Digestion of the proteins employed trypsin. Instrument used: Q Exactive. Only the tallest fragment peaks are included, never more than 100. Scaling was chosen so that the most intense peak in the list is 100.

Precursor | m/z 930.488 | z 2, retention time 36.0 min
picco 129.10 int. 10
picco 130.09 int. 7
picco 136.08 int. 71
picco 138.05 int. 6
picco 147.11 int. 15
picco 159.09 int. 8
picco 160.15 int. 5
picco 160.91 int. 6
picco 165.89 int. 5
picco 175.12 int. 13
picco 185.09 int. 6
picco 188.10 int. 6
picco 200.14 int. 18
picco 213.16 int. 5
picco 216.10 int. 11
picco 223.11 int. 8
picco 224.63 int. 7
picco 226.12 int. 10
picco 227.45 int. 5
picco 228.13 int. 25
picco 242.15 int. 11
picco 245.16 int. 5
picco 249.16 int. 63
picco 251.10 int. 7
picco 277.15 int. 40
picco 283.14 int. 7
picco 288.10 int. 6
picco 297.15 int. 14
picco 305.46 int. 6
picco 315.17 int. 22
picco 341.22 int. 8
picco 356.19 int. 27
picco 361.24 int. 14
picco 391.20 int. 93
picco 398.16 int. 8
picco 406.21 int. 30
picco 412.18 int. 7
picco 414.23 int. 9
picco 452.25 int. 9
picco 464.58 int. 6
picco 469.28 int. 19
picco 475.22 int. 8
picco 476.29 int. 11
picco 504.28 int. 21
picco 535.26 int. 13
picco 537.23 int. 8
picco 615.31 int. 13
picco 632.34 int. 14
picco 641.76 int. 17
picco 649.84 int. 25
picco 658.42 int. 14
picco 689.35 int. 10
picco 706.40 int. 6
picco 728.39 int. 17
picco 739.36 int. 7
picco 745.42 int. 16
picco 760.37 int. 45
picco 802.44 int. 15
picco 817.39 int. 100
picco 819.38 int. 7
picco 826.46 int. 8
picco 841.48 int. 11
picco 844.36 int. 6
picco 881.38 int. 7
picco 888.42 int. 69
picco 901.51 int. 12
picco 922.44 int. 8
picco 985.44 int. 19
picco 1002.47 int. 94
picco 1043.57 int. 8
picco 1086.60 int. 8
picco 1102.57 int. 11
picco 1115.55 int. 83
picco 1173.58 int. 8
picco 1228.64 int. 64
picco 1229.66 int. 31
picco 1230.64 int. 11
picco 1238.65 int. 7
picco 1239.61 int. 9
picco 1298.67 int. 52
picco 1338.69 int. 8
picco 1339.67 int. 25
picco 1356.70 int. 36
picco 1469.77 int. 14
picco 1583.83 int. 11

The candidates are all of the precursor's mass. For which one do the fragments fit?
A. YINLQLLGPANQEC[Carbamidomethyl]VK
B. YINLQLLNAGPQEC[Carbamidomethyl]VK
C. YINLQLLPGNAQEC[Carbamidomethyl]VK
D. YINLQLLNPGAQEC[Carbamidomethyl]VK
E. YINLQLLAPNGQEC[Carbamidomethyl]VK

Choice B (YINLQLLNAGPQEC[Carbamidomethyl]VK).

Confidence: very high, 99%
Fragment assignments:
ion	m/z
y1-H2O	129.10
y1-NH3	130.09
immonium Y	136.08
y1	147.11
int IN-CO	200.14
int PQ	226.12
int IN	228.13
int LQ	242.15
a2	249.16
b2	277.15
int GPQ	283.14
int INL	341.22
int NLQ	356.19
b3	391.20
y3	406.21
int INLQ	469.28
a4	476.29
b4	504.28
y4	535.26
b5-NH3	615.31
b5	632.34
b6-NH3	728.39
b6	745.42
y6	760.37
y7	817.39
b7-NH3	841.48
y8	888.42
y9-NH3	985.44
y9	1002.47
y10	1115.55
y11	1228.64
y12-H2O	1338.69
y12-NH3	1339.67
y12	1356.70
y13	1469.77
y14	1583.83